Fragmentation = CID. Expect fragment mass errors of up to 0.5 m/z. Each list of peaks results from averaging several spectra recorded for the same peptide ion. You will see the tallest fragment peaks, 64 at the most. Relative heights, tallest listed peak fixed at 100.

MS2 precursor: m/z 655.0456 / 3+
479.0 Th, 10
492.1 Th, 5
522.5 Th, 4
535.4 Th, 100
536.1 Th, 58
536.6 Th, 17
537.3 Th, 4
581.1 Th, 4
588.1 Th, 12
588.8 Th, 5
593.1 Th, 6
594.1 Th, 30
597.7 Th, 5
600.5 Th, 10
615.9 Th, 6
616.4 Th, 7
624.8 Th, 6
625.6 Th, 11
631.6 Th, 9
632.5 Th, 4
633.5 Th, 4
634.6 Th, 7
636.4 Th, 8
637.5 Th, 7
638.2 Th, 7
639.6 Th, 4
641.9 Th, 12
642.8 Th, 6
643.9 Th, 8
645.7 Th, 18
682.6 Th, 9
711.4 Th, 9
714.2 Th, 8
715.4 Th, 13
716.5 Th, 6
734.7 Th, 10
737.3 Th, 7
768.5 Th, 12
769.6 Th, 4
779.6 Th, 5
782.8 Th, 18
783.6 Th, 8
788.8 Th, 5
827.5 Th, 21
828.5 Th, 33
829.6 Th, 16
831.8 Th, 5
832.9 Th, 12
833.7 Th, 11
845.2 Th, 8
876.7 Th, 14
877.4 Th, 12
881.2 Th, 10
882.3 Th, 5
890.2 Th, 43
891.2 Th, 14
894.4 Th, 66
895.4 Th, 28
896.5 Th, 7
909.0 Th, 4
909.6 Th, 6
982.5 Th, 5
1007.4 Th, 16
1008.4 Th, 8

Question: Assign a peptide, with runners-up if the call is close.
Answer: ALNTHIEDLKLDVLLQK
Probability: 0.99

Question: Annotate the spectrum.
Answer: y(5) = 600.5, y(6) = 715.4, y(7) = 828.5, y(8)²⁺ = 479.0, y(9)²⁺ = 535.4, y(13)²⁺ = 782.8, y(14)²⁺ = 832.9, y(15)²⁺ = 890.2, y(16)³⁺ = 631.6, b(8) = 894.4, b(9) = 1007.4, b(11)²⁺ = 624.8, b(12)²⁺ = 682.6, b(16)²⁺ = 909.0, y(6) 13C = 716.5, y(7) 13C = 829.6, b(8) 13C = 895.4, b(9) 13C = 1008.4